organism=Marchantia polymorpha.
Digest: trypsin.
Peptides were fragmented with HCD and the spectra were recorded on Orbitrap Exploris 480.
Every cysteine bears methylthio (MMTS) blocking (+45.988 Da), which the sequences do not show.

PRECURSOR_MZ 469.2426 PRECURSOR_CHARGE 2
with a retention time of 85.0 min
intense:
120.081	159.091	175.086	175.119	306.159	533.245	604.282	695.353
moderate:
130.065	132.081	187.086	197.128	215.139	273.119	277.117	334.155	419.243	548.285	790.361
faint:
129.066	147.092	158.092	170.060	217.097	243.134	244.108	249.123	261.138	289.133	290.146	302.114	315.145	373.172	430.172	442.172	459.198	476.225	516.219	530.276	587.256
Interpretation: EIFELMR (almost certain, 99%)
Molecular formula: C42H68N10O12S; Calculated mass: 936.4739 Da; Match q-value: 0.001; Observed mass: 936.471 Da; Residues the ladder does not order: E1-I2
What each peak is: 120.081 -> immonium F, 158.092 -> y1-NH3, 175.119 -> y1, 215.139 -> a2, 243.134 -> b2, 289.133 -> y2-NH3, 306.159 -> y2, 419.243 -> y3, 530.276 -> y4-H2O, 548.285 -> y4, 695.353 -> y5